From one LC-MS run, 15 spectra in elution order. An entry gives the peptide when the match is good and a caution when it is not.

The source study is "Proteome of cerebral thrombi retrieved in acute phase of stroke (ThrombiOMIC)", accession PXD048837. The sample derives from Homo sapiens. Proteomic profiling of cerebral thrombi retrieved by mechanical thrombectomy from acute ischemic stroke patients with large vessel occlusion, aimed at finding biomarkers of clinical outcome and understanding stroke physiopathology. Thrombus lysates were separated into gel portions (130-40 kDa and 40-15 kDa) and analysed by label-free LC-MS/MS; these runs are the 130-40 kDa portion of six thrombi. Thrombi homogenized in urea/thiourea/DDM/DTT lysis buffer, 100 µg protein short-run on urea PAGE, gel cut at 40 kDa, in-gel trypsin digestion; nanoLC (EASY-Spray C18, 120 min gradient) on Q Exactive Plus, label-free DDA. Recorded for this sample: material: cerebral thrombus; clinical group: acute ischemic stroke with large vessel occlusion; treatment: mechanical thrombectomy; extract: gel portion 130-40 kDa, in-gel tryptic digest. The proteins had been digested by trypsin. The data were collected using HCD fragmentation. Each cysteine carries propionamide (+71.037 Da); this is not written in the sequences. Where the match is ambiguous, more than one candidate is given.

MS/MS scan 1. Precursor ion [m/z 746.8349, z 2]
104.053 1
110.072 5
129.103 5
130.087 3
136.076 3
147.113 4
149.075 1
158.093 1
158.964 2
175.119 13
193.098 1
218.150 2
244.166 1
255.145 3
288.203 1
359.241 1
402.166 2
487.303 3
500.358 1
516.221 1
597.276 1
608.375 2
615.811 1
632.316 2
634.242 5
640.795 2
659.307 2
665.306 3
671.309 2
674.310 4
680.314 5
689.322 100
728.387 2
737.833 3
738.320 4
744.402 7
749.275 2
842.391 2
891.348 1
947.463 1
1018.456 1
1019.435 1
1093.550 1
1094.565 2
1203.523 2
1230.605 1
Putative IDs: no confident match

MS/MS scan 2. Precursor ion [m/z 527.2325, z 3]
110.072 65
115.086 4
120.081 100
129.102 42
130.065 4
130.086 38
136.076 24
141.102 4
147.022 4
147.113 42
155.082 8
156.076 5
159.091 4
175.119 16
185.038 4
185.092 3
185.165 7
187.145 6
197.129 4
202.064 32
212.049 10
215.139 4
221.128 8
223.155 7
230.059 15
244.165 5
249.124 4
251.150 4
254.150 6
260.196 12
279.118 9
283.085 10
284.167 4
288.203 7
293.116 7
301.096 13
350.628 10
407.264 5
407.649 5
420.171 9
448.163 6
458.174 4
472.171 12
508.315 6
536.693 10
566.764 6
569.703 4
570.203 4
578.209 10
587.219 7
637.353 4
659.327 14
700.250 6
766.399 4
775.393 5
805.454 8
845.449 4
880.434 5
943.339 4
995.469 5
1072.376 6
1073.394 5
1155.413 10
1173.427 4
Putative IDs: unidentified

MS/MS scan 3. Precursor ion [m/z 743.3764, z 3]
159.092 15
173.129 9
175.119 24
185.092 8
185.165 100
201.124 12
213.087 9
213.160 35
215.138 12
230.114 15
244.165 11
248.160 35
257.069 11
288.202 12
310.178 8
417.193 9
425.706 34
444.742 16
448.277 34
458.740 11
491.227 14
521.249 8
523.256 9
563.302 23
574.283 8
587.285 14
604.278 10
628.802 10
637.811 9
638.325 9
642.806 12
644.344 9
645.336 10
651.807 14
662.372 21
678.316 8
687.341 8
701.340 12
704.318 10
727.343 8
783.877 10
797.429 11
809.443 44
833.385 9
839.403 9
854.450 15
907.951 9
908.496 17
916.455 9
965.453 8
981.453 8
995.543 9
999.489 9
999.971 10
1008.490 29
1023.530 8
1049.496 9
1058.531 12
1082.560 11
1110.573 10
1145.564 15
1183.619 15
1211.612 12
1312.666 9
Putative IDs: no confident match

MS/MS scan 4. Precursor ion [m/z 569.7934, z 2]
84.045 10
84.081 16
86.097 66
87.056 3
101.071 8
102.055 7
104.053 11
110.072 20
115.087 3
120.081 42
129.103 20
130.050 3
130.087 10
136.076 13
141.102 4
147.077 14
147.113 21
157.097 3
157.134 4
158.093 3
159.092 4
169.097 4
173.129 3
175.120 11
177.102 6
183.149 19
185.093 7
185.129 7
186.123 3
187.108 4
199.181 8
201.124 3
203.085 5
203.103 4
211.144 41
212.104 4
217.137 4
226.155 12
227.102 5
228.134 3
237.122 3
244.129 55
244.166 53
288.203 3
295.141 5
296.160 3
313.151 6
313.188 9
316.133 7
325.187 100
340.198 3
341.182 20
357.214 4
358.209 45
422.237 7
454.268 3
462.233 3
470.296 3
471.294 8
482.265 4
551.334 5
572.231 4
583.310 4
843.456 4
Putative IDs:
#1 SGDPSQPLLPQ [60%]
Annotated peaks:
* 147.077 = y1 +Q
* 244.129 = y2 +P
* 357.214 = y3 +L
* 470.296 = y4 +L
* 572.231 = b6
* 130.050 = y1-NH3
* 227.102 = y2-NH3
* 84.045 = immonium Q-NH3
* 86.097 = immonium L/I
* 101.071 = immonium Q

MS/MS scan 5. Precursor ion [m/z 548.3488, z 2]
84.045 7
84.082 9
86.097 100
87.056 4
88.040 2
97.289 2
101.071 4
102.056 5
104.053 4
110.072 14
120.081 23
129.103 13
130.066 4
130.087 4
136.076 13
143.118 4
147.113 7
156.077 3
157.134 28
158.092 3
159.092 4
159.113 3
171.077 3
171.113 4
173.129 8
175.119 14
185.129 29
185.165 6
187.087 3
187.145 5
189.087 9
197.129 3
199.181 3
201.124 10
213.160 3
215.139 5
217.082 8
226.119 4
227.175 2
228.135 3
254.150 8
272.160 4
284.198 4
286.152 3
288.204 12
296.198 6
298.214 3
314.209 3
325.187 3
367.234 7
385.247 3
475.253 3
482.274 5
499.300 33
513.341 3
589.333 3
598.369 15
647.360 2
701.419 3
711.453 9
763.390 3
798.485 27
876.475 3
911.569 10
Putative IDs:
#1 ALLSLVPVQR [99%]
Calculated monoisotopic mass: 1094.6812 Da
Explained intensity: 63%
Annotated peaks:
* 175.119 = y1 +R
* 499.300 = y4 +PVQ
* 598.369 = y5 +V
* 711.453 = y6 +L
* 798.485 = y7 +S
* 911.569 = y8 +L
* 185.129 = b2 +AL
* 298.214 = b3 +L
* 385.247 = b4 +S
* 158.092 = y1-NH3
* 286.152 = y2-NH3
* 482.274 = y4-NH3
* 367.234 = b4-H2O
* 157.134 = a2
* 173.129 = int(LS-CO)
* 185.165 = int(LV-CO)
* 197.129 = int(VP)
* 199.181 = int(LL-CO)
* 201.124 = int(LS)
* 213.160 = int(LV)
* 227.175 = int(LL)
* 228.135 = int(VQ)
* 296.198 = int(VPV)
* 314.209 = int(LLS)
* 325.187 = int(PVQ)
* 84.045 = immonium Q-NH3
* 86.097 = immonium L/I
* 101.071 = immonium Q

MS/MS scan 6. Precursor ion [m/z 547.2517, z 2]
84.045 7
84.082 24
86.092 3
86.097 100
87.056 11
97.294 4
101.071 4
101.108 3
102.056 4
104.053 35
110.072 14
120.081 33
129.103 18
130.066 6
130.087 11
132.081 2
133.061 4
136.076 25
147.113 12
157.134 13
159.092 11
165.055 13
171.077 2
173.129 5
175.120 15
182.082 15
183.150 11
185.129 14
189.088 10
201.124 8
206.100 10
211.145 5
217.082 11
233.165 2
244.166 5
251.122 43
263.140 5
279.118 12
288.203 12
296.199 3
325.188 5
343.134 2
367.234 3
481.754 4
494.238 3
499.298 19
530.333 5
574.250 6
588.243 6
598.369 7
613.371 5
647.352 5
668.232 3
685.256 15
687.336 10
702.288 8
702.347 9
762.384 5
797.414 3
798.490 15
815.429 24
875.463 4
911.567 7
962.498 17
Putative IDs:
#1 WDTANNPLY [60%]
Annotated peaks:
* 182.082 = y1 +Y
* 588.243 = b5
* 702.288 = b6 +N
* 685.256 = b6-NH3
* 325.188 = int(NPL)
* 86.097 = immonium L/I
* 87.056 = immonium N
* 136.076 = immonium Y
* 159.092 = immonium W

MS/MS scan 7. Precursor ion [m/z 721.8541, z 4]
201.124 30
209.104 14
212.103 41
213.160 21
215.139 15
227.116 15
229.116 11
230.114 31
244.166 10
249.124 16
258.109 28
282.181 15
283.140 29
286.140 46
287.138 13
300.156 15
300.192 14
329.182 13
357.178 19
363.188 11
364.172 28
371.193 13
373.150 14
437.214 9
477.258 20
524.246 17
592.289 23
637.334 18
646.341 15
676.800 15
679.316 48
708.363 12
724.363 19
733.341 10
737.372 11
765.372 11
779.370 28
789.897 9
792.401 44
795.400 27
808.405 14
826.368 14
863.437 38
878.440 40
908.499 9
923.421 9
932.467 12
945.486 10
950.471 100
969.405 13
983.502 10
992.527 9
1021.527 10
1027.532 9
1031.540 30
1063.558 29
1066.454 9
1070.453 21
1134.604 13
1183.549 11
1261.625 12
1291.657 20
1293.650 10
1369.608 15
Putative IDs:
#1 VADALTNAVAHVDDM[+15.9949]PNALSALSDLHAH [80%]
#2 VADALTNAVAH[+15.9949]VDDMPNALSALSDLHAH [5%]
The peaks do not settle the modification site.
Annotated peaks for the leading candidate:
* 227.116 = y2 +AH
* 364.172 = y3 +H
* 477.258 = y4 +L
* 592.289 = y5 +D
* 679.316 = y6 +S
* 792.401 = y7 +L
* 863.437 = y8 +A
* 950.471 = y9 +S
* 1134.604 = y11 +AL
* 286.140 = b3 +VAD
* 357.178 = b4 +A
* 1063.558 = b11
* 209.104 = y2-H2O
* 932.467 = y9-H2O
* 908.499 = b10-H2O
* 329.182 = a4
* 258.109 = int(ADA)
* 283.140 = int(PNA)
* 287.138 = int(TNA)
* 300.156 = int(DAL)
* 371.193 = int(ADAL)
* 437.214 = int(DLHA)

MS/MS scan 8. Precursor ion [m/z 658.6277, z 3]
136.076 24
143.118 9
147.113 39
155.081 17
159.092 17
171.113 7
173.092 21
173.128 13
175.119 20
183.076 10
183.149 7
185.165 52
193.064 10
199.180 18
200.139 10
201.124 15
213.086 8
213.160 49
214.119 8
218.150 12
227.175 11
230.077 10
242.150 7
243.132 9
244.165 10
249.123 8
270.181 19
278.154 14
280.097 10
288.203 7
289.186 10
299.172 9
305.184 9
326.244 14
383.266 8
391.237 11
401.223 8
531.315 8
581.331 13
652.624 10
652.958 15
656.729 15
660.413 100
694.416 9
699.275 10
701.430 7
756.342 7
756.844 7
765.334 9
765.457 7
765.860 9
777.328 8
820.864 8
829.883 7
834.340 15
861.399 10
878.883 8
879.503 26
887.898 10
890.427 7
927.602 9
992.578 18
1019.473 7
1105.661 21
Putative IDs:
#1 EADESLNFEEQILEAAK, carrying a potassium ion in place of a proton (+37.956 Da) at an undetermined site [40%]
Annotated peaks:
* 147.113 = y1 +K
* 218.150 = y2 +A
* 289.186 = y3 +A
* 531.315 = y5 +LE
* 829.883 = y14++
* 200.139 = y2-H2O
* 201.124 = y2-NH3
* 756.844 = y13-NH3++
* 878.883 = y15-NH3++
* 183.076 = b2-H2O
* 173.092 = a2
* 652.624 = parent-H2O+++
* 652.958 = parent-NH3+++

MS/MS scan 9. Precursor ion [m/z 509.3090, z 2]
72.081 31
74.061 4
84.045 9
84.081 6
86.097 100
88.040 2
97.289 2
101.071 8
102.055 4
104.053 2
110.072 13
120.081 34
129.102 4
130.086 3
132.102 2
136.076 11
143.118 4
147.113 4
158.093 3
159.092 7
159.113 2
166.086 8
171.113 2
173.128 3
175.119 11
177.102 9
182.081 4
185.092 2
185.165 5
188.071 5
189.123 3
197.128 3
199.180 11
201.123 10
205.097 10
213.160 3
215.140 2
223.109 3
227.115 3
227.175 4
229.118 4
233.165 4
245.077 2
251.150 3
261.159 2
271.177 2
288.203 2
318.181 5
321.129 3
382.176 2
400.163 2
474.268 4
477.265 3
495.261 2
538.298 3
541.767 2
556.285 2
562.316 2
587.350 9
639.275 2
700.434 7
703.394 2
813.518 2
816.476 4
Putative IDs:
#1 GFLLLAS[+27.9949]LR [90%]
Calculated monoisotopic mass: 1016.6019 Da
Explained intensity: 54%
Annotated peaks:
* 175.119 = y1 +R
* 288.203 = y2 +L
* 474.268 = y4 +AS[+27.9949]
* 587.350 = y5 +L
* 700.434 = y6 +L
* 813.518 = y7 +L
* 205.097 = b2 +GF
* 318.181 = b3 +L
* 158.093 = y1-NH3
* 271.177 = y2-NH3
* 177.102 = a2
* 199.180 = int(LL-CO)
* 201.123 = int(S[+27.9949]L-CO)
* 227.175 = int(LL)
* 229.118 = int(S[+27.9949]L)
* 233.165 = int(FL-CO)
* 261.159 = int(FL)
* 86.097 = immonium L/I
* 120.081 = immonium F

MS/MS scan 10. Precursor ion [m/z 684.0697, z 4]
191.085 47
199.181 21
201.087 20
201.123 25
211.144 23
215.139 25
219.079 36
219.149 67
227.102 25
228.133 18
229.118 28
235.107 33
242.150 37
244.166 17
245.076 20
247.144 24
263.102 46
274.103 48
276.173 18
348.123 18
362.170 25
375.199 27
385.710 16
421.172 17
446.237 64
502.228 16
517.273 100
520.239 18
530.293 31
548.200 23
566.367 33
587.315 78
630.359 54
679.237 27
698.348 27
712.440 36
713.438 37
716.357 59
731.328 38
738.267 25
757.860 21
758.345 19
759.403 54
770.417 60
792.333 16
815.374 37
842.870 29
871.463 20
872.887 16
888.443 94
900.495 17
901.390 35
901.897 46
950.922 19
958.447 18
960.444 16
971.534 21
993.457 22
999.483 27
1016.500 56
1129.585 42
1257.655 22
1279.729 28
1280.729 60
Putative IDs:
#1 SADFVVEAIGDDVGTLGFSVEGPSQAK, carrying a calcium ion in place of two protons (+37.947 Da) at an undetermined site [40%]
Annotated peaks:
* 530.293 = y5
* 587.315 = y6 +G
* 716.357 = y7 +E
* 815.374 = y16++
* 872.887 = y17++ +D
* 901.390 = y18++ +G
* 993.457 = y20++ +AI
* 274.103 = b3 +SAD
* 421.172 = b4 +F
* 520.239 = b5 +V
* 201.123 = y2-NH3
* 698.348 = y7-H2O
* 502.228 = b5-H2O
* 901.897 = y18++ M+1

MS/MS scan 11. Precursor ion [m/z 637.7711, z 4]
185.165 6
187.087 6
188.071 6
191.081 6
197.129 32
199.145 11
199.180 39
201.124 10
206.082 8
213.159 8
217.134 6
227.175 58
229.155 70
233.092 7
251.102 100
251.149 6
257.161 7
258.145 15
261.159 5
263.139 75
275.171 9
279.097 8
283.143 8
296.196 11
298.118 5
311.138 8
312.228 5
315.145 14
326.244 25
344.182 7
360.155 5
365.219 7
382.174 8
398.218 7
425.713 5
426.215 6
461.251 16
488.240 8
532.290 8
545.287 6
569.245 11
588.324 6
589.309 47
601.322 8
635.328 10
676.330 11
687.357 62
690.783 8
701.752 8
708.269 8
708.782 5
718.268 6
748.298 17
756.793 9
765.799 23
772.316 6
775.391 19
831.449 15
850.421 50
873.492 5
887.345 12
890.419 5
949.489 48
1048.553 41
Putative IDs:
#1 DYPVVSIEDPFDQDDWGAWQK with a calcium ion in place of two protons (+37.947 Da); the site is not settled [40%]
Annotated peaks:
* 275.171 = y2 +QK
* 461.251 = y3 +W
* 532.290 = y4 +A
* 589.309 = y5 +G
* 775.391 = y6 +W
* 890.419 = y7 +D
* 279.097 = b2 +DY
* 257.161 = y2-H2O
* 258.145 = y2-NH3
* 251.102 = a2
* 296.196 = int(PVV)
* 315.145 = int(WGA)
* 360.155 = int(PFD)
* 718.268 = int(PFDQDD)

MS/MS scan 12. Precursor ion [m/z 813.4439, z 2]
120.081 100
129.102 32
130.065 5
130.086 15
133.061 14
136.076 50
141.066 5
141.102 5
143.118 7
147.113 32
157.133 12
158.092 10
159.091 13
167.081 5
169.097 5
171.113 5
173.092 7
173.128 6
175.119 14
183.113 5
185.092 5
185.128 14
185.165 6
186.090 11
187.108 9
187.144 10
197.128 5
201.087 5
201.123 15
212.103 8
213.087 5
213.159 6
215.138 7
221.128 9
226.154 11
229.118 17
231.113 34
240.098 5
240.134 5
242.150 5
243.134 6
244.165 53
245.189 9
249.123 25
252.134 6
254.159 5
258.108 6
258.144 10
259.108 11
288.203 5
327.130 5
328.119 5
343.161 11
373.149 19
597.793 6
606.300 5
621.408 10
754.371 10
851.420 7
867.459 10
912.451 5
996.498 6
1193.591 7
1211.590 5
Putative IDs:
#1 VENPNSLLEQSVALL [85%]
Calculated monoisotopic mass: 1624.8672 Da
Explained intensity: 9%
Annotated peaks:
* 229.118 = b2 +VE
* 343.161 = b3 +N
* 754.371 = b7
* 867.459 = b8 +L
* 996.498 = b9 +E
* 1211.590 = b11 +QS
* 201.123 = a2

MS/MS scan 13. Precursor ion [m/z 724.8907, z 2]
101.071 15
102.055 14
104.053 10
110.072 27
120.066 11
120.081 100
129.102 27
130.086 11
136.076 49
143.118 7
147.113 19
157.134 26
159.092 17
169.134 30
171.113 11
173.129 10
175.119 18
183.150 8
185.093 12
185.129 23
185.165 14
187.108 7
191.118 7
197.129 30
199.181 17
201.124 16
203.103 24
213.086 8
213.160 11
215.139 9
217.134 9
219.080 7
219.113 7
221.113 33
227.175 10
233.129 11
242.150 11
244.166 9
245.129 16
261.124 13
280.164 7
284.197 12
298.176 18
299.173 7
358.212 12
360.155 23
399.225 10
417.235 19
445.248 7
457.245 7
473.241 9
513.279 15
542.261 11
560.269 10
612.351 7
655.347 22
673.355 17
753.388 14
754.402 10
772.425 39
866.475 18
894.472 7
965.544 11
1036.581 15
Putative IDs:
#1 DPFLSLVPYPVTT [99%]
Calculated monoisotopic mass: 1447.7599 Da
Explained intensity: 61%
Annotated peaks:
* 120.066 = y1 +T
* 221.113 = y2 +T
* 417.235 = y4 +PV
* 213.086 = b2 +DP
* 360.155 = b3 +F
* 473.241 = b4 +L
* 560.269 = b5 +S
* 673.355 = b6 +L
* 772.425 = b7 +V
* 102.055 = y1-H2O
* 203.103 = y2-H2O
* 399.225 = y4-H2O
* 542.261 = b5-H2O
* 655.347 = b6-H2O
* 754.402 = b7-H2O
* 185.093 = a2
* 445.248 = a4
* 169.134 = int(VP-CO)
* 173.129 = int(LS-CO)
* 185.165 = int(LV-CO)
* 197.129 = int(VP)
* 201.124 = int(LS)
* 213.160 = int(LV)
* 217.134 = int(PF-CO)
* 233.129 = int(PY-CO)
* 245.129 = int(PF)
* 261.124 = int(PY)
* 280.164 = int(PVT-H2O)
* 298.176 = int(PVT)
* 358.212 = int(PFL)
* 457.245 = int(VPYP)
* 120.081 = immonium F
* 136.076 = immonium Y

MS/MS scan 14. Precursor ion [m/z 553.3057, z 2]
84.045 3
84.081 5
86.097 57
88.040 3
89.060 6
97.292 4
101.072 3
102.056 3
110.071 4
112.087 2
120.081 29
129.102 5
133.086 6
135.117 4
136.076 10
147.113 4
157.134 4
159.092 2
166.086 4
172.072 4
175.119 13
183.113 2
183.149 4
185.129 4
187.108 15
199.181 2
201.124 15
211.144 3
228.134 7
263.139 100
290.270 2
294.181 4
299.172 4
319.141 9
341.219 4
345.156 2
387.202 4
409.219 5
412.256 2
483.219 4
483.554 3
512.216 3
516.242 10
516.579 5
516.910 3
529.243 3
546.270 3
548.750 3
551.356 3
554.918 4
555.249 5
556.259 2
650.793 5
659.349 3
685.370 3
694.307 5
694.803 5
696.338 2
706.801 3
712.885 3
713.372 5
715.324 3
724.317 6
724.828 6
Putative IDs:
#1 NGFLNLALPF [99%]
Calculated monoisotopic mass: 1104.5968 Da
Explained intensity: 53%
Annotated peaks:
* 166.086 = y1 +F
* 263.139 = y2 +P
* 172.072 = b2 +NG
* 319.141 = b3 +F
* 546.270 = b5 +LN
* 659.349 = b6 +L
* 529.243 = b5-NH3
* 157.134 = int(LA-CO)
* 183.149 = int(LP-CO)
* 185.129 = int(LA)
* 211.144 = int(LP)
* 228.134 = int(LN)
* 299.172 = int(NLA)
* 341.219 = int(LNL)
* 412.256 = int(LNLA)
* 86.097 = immonium L/I
* 120.081 = immonium F

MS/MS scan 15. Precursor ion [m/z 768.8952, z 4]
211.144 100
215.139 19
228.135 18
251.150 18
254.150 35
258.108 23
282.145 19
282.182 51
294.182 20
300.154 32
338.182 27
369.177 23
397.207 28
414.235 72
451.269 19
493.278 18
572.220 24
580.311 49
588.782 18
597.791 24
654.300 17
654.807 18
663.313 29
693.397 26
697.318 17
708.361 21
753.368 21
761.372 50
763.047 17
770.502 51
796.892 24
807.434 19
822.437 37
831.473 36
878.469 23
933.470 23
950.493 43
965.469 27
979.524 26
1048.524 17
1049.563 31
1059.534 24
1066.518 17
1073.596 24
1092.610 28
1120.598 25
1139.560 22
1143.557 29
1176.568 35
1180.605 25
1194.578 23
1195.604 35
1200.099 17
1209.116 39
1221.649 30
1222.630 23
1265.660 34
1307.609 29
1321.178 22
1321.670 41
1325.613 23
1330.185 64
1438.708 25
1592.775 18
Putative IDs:
#1 EGISQEALHTQMLTAVQEISHLIEPLAN [90%]
Calculated monoisotopic mass: 3071.5598 Da
Explained intensity: 60%
Annotated peaks:
* 414.235 = y4
* 300.154 = b3 +EGI
* 965.469 = b9
* 1066.518 = b10 +T
* 1194.578 = b11 +Q
* 597.791 = b11++
* 1325.613 = b12 +M
* 663.313 = b12++
* 1438.708 = b13 +L
* 1209.116 = b22++
* 1265.660 = b23++ +I
* 1330.185 = b24++ +E
* 397.207 = y4-NH3
* 282.145 = b3-H2O
* 369.177 = b4-H2O
* 697.318 = b7-H2O
* 1048.524 = b10-H2O
* 1176.568 = b11-H2O
* 588.782 = b11-H2O++
* 1307.609 = b12-H2O
* 654.300 = b12-H2O++
* 654.807 = b12-NH3++
* 761.372 = b14-H2O++
* 1592.775 = b15-H2O
* 796.892 = b15-H2O++
* 1143.557 = b21-H2O++
* 1200.099 = b22-H2O++
* 1321.178 = b24-H2O++
* 1321.670 = b24-NH3++
* 211.144 = int(PL)
* 215.139 = int(LT)
* 228.135 = int(VQ)
* 251.150 = int(LH)
* 258.108 = int(QE)
* 282.182 = int(PLA)
* 338.182 = int(ISH)
* 451.269 = int(ISHL)
* 493.278 = int(HLIE)